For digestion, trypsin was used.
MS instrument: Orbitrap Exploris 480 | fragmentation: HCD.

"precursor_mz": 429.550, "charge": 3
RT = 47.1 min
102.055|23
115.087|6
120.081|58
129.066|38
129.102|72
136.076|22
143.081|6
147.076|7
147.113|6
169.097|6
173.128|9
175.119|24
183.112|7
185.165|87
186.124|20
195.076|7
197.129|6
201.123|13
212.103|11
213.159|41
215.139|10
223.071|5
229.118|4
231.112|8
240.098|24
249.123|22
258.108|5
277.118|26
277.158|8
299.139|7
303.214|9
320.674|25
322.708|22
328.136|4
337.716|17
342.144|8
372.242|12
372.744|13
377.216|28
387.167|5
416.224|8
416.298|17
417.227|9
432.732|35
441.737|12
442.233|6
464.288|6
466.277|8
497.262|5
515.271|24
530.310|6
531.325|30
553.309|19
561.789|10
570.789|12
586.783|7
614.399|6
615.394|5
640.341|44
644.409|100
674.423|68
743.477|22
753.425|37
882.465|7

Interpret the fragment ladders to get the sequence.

The 3+ precursor ion, m/z 429.550, has neutral mass 1285.628 Da.

Reading from the C-terminal end, the y series starts at water plus a proton (19.018):
y1 175.119: +156.101 = R
y2 303.214: +128.095 = K
y3 466.277: +163.063 = Y
y4 553.309: +87.032 = S
y5 640.341: +87.032 = S
y6 753.425: +113.084 = L/I
y7 882.465: +129.040 = E
From the final y ion to the whole peptide (MH+): 404.17 = unidentified residues

Together the steps give [gap 404.17]ELSSYKR, with each open stretch written as its mass. L = Leu or Ile.

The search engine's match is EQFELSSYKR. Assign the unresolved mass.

- EQF: calculated 404.170, observed 404.17
Total: 1285.630 Da calculated, 1285.628 Da from the precursor.

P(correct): 99%
Identified fragments: 102.055 -> a1, 120.081 -> immonium F, 136.076 -> immonium Y, 175.119 -> y1, 240.098 -> b2-H2O, 258.108 -> b2, 277.158 -> y4(2+), 303.214 -> y2, 320.674 -> y5(2+), 377.216 -> y6(2+), 387.167 -> b3-H2O, 432.732 -> y7-H2O(2+), 441.737 -> y7(2+), 466.277 -> y3, 515.271 -> y8(2+), 553.309 -> y4, 570.789 -> y9-NH3(2+), 640.341 -> y5, 753.425 -> y6, 882.465 -> y7